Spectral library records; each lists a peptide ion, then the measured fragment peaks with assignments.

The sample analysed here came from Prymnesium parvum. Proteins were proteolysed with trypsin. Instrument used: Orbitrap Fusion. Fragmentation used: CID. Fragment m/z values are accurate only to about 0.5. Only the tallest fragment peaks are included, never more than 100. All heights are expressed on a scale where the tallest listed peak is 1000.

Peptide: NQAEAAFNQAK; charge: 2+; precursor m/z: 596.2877
mz:209.04 int:106, mz:218.23 int:51 "y2", mz:226.09 int:234 "b2-NH3", mz:227.09 int:23, mz:243.13 int:554 "b2", mz:243.53 int:21, mz:244.12 int:68, mz:263.23 int:22, mz:279.13 int:26, mz:280.09 int:27
mz:288.26 int:21, mz:297.16 int:73 "b3-NH3", mz:298.17 int:23, mz:299.15 int:26, mz:314.16 int:269 "b3", mz:315.11 int:50, mz:316.14 int:28, mz:328.18 int:26, mz:329.20 int:24, mz:333.27 int:138
mz:334.17 int:205, mz:341.17 int:75, mz:342.23 int:21, mz:346.23 int:62 "y3", mz:384.16 int:40, mz:390.79 int:79, mz:394.20 int:26, mz:405.16 int:29, mz:409.12 int:30, mz:412.19 int:661
mz:413.19 int:114, mz:415.23 int:27 "a4", mz:426.16 int:74 "b4-NH3", mz:442.69 int:30, mz:443.24 int:356 "b4", mz:444.19 int:99 "b4 isotope", mz:450.21 int:59, mz:458.29 int:21, mz:460.23 int:347 "y4", mz:461.17 int:82 "y4 isotope"
mz:480.13 int:47, mz:481.22 int:35, mz:481.75 int:29, mz:490.30 int:34, mz:490.73 int:22, mz:496.23 int:36 "b5-H2O", mz:497.22 int:62 "b5-NH3", mz:514.25 int:196 "b5", mz:515.17 int:28 "b5 isotope", mz:538.79 int:37
mz:539.32 int:50, mz:544.26 int:41, mz:544.83 int:21, mz:551.35 int:24, mz:552.16 int:30, mz:561.24 int:20, mz:568.27 int:110 "b6-NH3", mz:569.21 int:37 "b6-NH3 isotope", mz:570.72 int:33, mz:578.66 int:176
mz:579.25 int:236, mz:579.81 int:103, mz:585.18 int:229 "b6", mz:586.09 int:26 "b6 isotope", mz:586.43 int:37, mz:587.27 int:108 "p-H2O++", mz:587.79 int:303, mz:588.31 int:127, mz:607.34 int:563 "y5", mz:608.35 int:120 "y5 isotope"
mz:678.45 int:490 "y6", mz:679.40 int:141 "y6 isotope", mz:683.42 int:47, mz:715.29 int:109 "b7-NH3", mz:732.41 int:182 "b7", mz:733.52 int:23 "b7 isotope", mz:734.32 int:40, mz:749.44 int:578 "y7", mz:750.43 int:155 "y7 isotope", mz:780.49 int:879
mz:781.49 int:231, mz:829.28 int:24, mz:846.23 int:37, mz:846.57 int:22, mz:851.56 int:61, mz:852.40 int:24, mz:860.52 int:21 "y8-H2O", mz:878.49 int:497 "y8", mz:879.46 int:217 "y8 isotope", mz:931.48 int:36 "y9-H2O"
mz:932.44 int:26, mz:948.94 int:25, mz:949.55 int:1000 "y9", mz:950.51 int:464 "y9 isotope", mz:957.46 int:31 "b9-NH3", mz:974.43 int:60 "b9", mz:975.18 int:20, mz:1028.49 int:23 "b10-NH3", mz:1045.49 int:62 "b10", mz:1046.54 int:61
P(correct): 99%

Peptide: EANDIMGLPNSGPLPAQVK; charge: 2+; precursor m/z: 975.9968
mz:412.12 int:30 "b4-H2O", mz:485.25 int:25, mz:503.46 int:19, mz:525.22 int:52, mz:537.20 int:19, mz:542.32 int:149 "y5", mz:543.20 int:54 "b5", mz:587.33 int:18, mz:593.12 int:18, mz:600.32 int:22
mz:603.24 int:23, mz:611.21 int:20, mz:656.33 int:48 "b6-H2O", mz:674.29 int:35 "b6", mz:696.19 int:24, mz:713.35 int:109 "b7-H2O", mz:716.52 int:25, mz:717.52 int:23, mz:729.28 int:29, mz:729.75 int:27
mz:730.22 int:31, mz:731.37 int:38 "b7", mz:742.35 int:24, mz:748.35 int:45, mz:752.41 int:53, mz:761.28 int:20, mz:767.40 int:23, mz:778.06 int:49, mz:778.64 int:49, mz:785.30 int:18
mz:791.27 int:21, mz:809.46 int:75 "y8", mz:816.17 int:26, mz:816.72 int:26, mz:824.26 int:38, mz:826.47 int:117 "b8-H2O", mz:827.34 int:155 "b8-NH3", mz:828.15 int:19 "b8-NH3 isotope", mz:840.24 int:18, mz:843.43 int:18
mz:843.91 int:18, mz:844.41 int:333 "b8", mz:847.45 int:18, mz:848.43 int:23, mz:859.50 int:18, mz:876.49 int:32, mz:894.48 int:68, mz:896.56 int:32 "y9", mz:901.36 int:23, mz:911.55 int:30 "y18++"
mz:924.37 int:23 "b9-NH3", mz:932.66 int:32, mz:935.37 int:35, mz:943.30 int:40, mz:943.80 int:22, mz:948.33 int:27, mz:953.29 int:31, mz:957.36 int:44, mz:957.82 int:52, mz:958.43 int:53
mz:963.70 int:26, mz:966.58 int:47, mz:967.08 int:56 "p-H2O++", mz:987.52 int:25, mz:1010.48 int:19, mz:1020.92 int:19, mz:1025.44 int:24, mz:1057.13 int:19, mz:1057.56 int:126, mz:1090.64 int:40 "y11-NH3"
mz:1107.66 int:1000 "y11", mz:1108.22 int:57, mz:1108.64 int:30, mz:1124.52 int:24 "b11-H2O", mz:1131.69 int:19, mz:1142.62 int:44 "b11", mz:1147.10 int:19, mz:1166.66 int:25, mz:1167.10 int:28, mz:1168.56 int:53
mz:1185.54 int:51, mz:1204.58 int:157, mz:1205.54 int:22, mz:1220.76 int:41 "y12", mz:1256.73 int:20, mz:1260.64 int:22 "y13-NH3", mz:1277.73 int:310 "y13", mz:1298.52 int:22, mz:1352.74 int:18, mz:1367.61 int:48
mz:1392.72 int:23 "b14-NH3", mz:1399.52 int:22, mz:1408.88 int:162 "y14", mz:1409.75 int:141, mz:1412.46 int:28, mz:1567.96 int:19, mz:1568.68 int:18, mz:1675.96 int:30, mz:1710.68 int:22, mz:1804.87 int:31 "b18"
P(correct): 99%